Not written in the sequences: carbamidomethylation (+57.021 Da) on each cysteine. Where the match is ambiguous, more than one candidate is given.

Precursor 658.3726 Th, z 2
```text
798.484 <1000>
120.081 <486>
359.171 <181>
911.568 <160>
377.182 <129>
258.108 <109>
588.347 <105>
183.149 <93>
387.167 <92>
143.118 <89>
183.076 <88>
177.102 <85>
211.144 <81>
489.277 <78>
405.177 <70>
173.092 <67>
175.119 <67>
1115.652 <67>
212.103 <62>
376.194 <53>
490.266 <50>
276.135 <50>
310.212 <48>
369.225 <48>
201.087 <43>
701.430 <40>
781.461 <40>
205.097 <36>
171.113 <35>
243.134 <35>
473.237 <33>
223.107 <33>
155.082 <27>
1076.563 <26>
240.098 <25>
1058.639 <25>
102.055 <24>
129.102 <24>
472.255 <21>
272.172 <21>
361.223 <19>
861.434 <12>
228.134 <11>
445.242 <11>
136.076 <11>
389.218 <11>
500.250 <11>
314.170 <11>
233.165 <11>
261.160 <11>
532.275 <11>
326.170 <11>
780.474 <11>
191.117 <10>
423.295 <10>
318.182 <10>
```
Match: EAGFLPIVLSNR
Chance of being right: 99%
Formula: C60H98N16O17 | Matched intensity: 85% | Bond coverage: 9 of 11 | Precursor neutral mass: 1314.731 Da
Peaks accounted for:
```text
798.484 <1000> (y7)
120.081 <486> (immonium F)
359.171 <181> (y3-NH3)
911.568 <160> (y8)
377.182 <129> (a4)
258.108 <109> (b3)
588.347 <105> (y5)
183.149 <93> (internal-LP-CO)
387.167 <92> (b4-H2O)
143.118 <89> (?)
183.076 <88> (b2-H2O)
177.102 <85> (internal-GF-CO)
211.144 <81> (internal-LP)
489.277 <78> (y4)
405.177 <70> (b4)
173.092 <67> (a2)
175.119 <67> (y1)
1115.652 <67> (y10)
212.103 <62> (?)
376.194 <53> (y3)
490.266 <50> (?)
276.135 <50> (internal-AGF)
310.212 <48> (internal-PIV)
369.225 <48> (?)
201.087 <43> (b2)
701.430 <40> (y6)
781.461 <40> (y7-NH3)
205.097 <36> (internal-GF)
171.113 <35> (?)
243.134 <35> (?)
473.237 <33> (?)
223.107 <33> (?)
155.082 <27> (?)
1076.563 <26> (?)
240.098 <25> (b3-H2O)
1058.639 <25> (y9)
102.055 <24> (a1)
129.102 <24> (?)
472.255 <21> (y4-NH3)
272.172 <21> (?)
361.223 <19> (?)
861.434 <12> (?)
228.134 <11> (?)
445.242 <11> (?)
136.076 <11> (?)
389.218 <11> (internal-AGFL)
500.250 <11> (b5-H2O)
314.170 <11> (?)
233.165 <11> (internal-FL-CO)
261.160 <11> (internal-FL)
532.275 <11> (?)
326.170 <11> (?)
780.474 <11> (y7-H2O)
191.117 <10> (?)
423.295 <10> (internal-LPIV)
318.182 <10> (internal-GFL)
```

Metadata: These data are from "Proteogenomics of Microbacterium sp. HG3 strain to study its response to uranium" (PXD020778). Sample source (organism): Microbacterium sp. Experimental condition: strain: HG3. Enzyme: trypsin. The instrument used was Q Exactive HF.